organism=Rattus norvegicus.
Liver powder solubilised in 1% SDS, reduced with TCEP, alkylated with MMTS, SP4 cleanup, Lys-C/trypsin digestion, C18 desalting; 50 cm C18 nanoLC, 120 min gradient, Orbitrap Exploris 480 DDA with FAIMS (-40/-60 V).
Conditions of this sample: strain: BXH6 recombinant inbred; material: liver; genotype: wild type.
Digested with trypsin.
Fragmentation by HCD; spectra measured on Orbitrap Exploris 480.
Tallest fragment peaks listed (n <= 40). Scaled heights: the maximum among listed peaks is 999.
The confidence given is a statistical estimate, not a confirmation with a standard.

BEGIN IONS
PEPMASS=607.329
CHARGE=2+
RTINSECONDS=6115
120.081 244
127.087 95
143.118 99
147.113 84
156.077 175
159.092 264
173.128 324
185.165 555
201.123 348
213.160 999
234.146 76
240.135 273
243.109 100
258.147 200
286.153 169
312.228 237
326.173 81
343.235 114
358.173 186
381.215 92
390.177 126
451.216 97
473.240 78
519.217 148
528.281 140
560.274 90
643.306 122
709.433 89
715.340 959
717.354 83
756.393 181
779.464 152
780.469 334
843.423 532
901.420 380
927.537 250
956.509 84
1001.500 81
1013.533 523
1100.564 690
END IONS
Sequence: ISGLSLDFFSK
Confidence: 0.99
PTMs: none
Calculated mass: 1212.6390 Da
Matched intensity: 40%
Backbone bonds with an ion: 10 of 10
Species: Rattus norvegicus
Neutral mass: 1212.643 Da
Stretches of unproven order: none
Fragment assignments:
| m/z | ion |
|---|---|
| 1100.56 | y10 |
| 843.42 | y7 |
| 1013.53 | y9 |
| 201.12 | b2 |
| 173.13 | a2 |
| 240.14 | b3-H2O |
| 120.08 | immonium F |
| 258.15 | b3 |
| 756.39 | y6 |
| 528.28 | y4 |
| 643.31 | y5 |
| 381.22 | y3 |
| 147.11 | y1 |
| 956.51 | y8 |
| 234.15 | y2 |